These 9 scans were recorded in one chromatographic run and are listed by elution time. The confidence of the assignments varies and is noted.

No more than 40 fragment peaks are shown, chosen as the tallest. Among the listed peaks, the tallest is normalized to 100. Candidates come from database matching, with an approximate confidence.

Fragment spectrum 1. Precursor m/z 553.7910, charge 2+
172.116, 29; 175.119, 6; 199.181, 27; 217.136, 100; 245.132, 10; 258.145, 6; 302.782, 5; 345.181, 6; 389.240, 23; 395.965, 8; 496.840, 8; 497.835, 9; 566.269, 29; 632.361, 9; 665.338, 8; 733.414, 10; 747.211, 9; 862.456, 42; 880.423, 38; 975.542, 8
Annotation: 217.136 [a(2)]; 862.456 [y(8)]; 389.240 [y(3)]; 245.132 [b(2)]; 733.414 [y(7)]; 632.361 [y(6)]; 975.542 [y(9)]; 258.145 [y(2)-H2O]; 345.181 [int(TSGV)]
ID: MIETSGVIEK (confidence 0.95)
Modified residues: none | Error: -1.3 ppm | Backbone bonds with an ion: 5 of 9

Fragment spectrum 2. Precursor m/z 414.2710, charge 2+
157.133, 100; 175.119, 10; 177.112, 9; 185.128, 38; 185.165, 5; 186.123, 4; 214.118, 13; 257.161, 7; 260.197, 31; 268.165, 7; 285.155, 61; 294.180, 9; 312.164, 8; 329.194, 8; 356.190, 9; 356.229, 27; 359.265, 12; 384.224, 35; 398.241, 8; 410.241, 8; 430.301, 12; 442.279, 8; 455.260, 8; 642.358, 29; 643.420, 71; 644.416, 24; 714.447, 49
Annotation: 157.133 [a(2)]; 643.420 [y(7)]; 285.155 [int(AGGV)]; 714.447 [y(8)]; 185.128 [b(2)]; 260.197 [y(2)]; 214.118 [int(GGV)]; 359.265 [y(3)]; 430.301 [y(4)]; 398.241 [b(5)]
ID: LAGGVAVIK (confidence 0.85) / other (confidence 0.15)
Modified residues: none | Error: -0.2 ppm | Backbone bonds with an ion: 5 of 8

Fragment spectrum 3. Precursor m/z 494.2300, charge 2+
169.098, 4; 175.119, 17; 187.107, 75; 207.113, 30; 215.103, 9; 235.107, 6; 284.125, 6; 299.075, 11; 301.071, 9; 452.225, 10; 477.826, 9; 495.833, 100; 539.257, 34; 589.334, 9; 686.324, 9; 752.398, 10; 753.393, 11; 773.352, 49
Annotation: none
ID: unassigned

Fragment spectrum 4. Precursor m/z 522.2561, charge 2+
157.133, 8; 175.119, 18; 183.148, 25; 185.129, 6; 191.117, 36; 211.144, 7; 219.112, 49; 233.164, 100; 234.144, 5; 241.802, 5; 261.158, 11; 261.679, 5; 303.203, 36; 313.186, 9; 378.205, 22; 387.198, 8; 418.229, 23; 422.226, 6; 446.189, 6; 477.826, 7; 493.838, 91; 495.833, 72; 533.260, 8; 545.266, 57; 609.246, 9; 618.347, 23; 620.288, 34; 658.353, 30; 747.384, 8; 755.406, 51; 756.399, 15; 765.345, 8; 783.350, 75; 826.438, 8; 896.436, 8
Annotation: none
ID: unassigned

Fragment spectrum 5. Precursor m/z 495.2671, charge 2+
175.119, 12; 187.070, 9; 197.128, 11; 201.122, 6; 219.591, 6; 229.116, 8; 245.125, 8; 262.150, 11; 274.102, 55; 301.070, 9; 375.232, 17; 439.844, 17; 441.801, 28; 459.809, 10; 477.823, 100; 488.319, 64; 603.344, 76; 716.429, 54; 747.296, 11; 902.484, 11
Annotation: 603.344 [y(5)]; 488.319 [y(4)]; 274.102 [b(3)]; 716.429 [y(6)]; 375.232 [y(3)]; 175.119 [y(1)]; 262.150 [y(2)]; 902.484 [y(8)]; 187.070 [int(GE)]; 245.125 [y(2)-NH3]; 229.116 [int(ID)]; 201.122 [int(LS)]
ID: SGEIDLLSR (confidence 0.99)
Modified residues: none | Error: +0.7 ppm | Backbone bonds with an ion: 7 of 8

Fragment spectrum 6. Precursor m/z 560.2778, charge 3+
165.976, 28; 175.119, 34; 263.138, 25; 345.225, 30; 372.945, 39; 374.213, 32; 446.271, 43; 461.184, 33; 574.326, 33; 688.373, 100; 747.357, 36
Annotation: 688.373 [y(6)]; 446.271 [y(4)]; 175.119 [y(1)]; 461.184 [b(3)-NH3]; 574.326 [y(5)]; 345.225 [y(3)]; 263.138 [int(YV)]
ID: QWYVVDAENQTLGR (confidence 0.90)
Modified residues: none | Error: +0.3 ppm | Backbone bonds with an ion: 5 of 13

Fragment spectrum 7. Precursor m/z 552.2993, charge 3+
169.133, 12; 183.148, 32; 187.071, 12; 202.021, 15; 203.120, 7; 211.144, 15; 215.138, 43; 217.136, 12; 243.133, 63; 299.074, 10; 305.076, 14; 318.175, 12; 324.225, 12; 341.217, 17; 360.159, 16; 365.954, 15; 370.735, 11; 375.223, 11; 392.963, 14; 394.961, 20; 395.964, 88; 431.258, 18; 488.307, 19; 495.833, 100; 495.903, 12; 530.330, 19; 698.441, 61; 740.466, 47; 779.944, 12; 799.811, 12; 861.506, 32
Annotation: 740.466 [y(7)]; 530.330 [y(5)]; 431.258 [y(4)]; 360.159 [b(3)]; 217.136 [a(2)]; 318.175 [y(3)]; 370.735 [y(7)++]
ID: LMDAIDAGQPLVLNGK (confidence 0.90)
Modified residues: none | Error: +0.0 ppm | Backbone bonds with an ion: 5 of 15

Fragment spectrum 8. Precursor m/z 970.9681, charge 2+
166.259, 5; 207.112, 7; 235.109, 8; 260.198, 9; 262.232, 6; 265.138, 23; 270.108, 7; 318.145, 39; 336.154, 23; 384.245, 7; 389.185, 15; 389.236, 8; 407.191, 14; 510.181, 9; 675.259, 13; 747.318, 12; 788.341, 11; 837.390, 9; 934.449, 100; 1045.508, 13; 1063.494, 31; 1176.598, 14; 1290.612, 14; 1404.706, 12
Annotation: none
ID: no reliable match

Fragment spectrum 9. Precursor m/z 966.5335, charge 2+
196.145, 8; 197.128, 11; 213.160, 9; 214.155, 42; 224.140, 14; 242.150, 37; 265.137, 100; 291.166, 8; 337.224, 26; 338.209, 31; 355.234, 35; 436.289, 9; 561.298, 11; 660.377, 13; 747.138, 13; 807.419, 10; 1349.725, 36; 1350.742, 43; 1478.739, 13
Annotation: 214.155 [a(2)]; 242.150 [b(2)]; 1349.725 [y(13)]; 355.234 [b(3)]; 338.209 [b(3)-NH3]; 337.224 [b(3)-H2O]; 224.140 [b(2)-H2O]; 197.128 [int(PV)]; 561.298 [y(6)]; 213.160 [int(LV)]; 436.289 [b(4)-H2O]; 291.166 [y(3)]
ID: QILVEPVFAQFVQAASGK (confidence 0.90)
Modified residues: none | Error: +0.4 ppm | Backbone bonds with an ion: 5 of 17

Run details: Cleavage enzyme: trypsin. Which instrument? Q Exactive.